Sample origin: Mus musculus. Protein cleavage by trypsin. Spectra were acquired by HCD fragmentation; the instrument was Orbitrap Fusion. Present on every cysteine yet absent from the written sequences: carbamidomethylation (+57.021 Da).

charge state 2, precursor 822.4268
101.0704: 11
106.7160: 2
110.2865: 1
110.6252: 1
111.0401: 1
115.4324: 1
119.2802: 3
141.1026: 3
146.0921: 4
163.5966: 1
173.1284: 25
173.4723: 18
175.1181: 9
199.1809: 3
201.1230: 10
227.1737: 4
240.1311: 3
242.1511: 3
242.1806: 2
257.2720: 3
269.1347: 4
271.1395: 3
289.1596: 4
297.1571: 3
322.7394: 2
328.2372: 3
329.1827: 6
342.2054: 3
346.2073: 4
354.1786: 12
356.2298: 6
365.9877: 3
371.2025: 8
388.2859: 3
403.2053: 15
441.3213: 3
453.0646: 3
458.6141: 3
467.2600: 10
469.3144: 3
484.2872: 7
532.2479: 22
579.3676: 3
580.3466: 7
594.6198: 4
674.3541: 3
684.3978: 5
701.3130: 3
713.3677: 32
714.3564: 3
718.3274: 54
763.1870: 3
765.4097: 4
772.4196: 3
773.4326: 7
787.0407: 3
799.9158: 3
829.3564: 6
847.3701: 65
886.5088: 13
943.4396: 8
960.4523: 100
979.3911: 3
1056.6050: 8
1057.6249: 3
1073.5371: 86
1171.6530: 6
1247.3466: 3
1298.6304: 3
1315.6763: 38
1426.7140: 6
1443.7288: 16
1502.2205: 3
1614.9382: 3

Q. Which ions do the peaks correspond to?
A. 101.07 is imm Q, 173.13 is a2, 175.12 is y1, 199.18 is int(LL-CO), 201.12 is b2, 227.17 is int(LL), 242.15 is int(IQ), 289.16 is y2, 328.24 is int(K[GG]L-CO), 329.18 is b3, 356.23 is int(K[GG]L), 371.20 is int(QK[GG]), 403.21 is y3, 469.31 is int(K[GG]LL), 484.29 is int(IQK[GG]), 532.25 is y4, 684.40 is b5, 713.37 is y10-H2O++, 718.33 is y5, 829.36 is y6-H2O, 847.37 is y6, 960.45 is y7, 1073.54 is y8, 1315.68 is y9, 1426.71 is y10-NH3, 1443.73 is y10

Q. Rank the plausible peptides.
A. SIQK[GG]LLEWENNR
Conf.: almost certain, 99%

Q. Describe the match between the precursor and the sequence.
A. -2.2 ppm, based on a calculated m/z of 822.4286.

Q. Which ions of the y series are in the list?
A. y1, y2, y3, y4, y5, y6, y7, y8, y9 and y10.

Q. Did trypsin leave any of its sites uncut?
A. None.

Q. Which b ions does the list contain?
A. b2, b3 and b5.